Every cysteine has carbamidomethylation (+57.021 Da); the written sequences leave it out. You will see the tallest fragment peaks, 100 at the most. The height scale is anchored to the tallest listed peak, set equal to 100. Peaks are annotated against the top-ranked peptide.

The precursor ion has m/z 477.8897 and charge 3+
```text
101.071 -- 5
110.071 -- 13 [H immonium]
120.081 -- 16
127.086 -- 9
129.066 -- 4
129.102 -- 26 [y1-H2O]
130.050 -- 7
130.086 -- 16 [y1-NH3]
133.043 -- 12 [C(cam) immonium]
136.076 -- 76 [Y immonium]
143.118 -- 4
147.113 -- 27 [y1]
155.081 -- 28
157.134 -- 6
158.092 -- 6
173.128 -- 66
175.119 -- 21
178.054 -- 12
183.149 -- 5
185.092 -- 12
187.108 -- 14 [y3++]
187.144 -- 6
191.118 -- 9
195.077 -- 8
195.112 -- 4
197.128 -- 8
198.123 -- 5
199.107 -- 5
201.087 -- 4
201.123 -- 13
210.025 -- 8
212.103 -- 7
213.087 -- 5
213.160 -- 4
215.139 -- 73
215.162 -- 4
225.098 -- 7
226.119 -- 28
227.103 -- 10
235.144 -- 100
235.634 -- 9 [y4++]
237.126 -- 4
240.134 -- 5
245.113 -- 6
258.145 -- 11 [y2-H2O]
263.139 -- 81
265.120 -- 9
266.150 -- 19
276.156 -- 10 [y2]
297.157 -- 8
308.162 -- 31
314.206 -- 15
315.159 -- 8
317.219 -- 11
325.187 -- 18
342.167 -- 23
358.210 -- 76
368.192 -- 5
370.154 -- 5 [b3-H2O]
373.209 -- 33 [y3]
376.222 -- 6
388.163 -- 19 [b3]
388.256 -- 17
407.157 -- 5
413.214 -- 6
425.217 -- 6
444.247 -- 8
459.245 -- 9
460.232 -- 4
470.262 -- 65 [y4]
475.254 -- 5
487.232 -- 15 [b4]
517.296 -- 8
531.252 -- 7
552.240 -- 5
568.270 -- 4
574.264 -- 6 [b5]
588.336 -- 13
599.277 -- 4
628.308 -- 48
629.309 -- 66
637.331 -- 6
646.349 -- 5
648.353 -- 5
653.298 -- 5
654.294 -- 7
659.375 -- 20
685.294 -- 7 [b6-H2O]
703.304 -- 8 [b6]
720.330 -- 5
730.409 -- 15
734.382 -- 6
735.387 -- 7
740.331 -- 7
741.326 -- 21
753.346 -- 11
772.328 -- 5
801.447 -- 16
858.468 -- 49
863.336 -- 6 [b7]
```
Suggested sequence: YSHVSECVPPEK - firm, 99%
Modifications: only the fixed ones
Calculated mass: 1430.6500 Da
Intensity explained: 23%
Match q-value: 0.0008
Protein match: Protein RRP5 homolog (Pdcd11, Q6NS46)
Location: 1364-1375
Taxon: Mus musculus
Stretches of unproven order: Y1-H3

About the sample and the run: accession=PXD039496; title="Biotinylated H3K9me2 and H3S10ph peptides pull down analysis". Organism of origin: Mus musculus. The sample: strain: EGFP-SSC cell line; material: spermatogonial stem cell lysate; time: 48 h differentiation co-culture; extract: biotin-streptavidin peptide pull-down, on-bead digest. Proteolysis: trypsin. The instrument used was Orbitrap Fusion Lumos. Processing: isotope clusters collapsed and converted to charge 1; other peaks left as measured.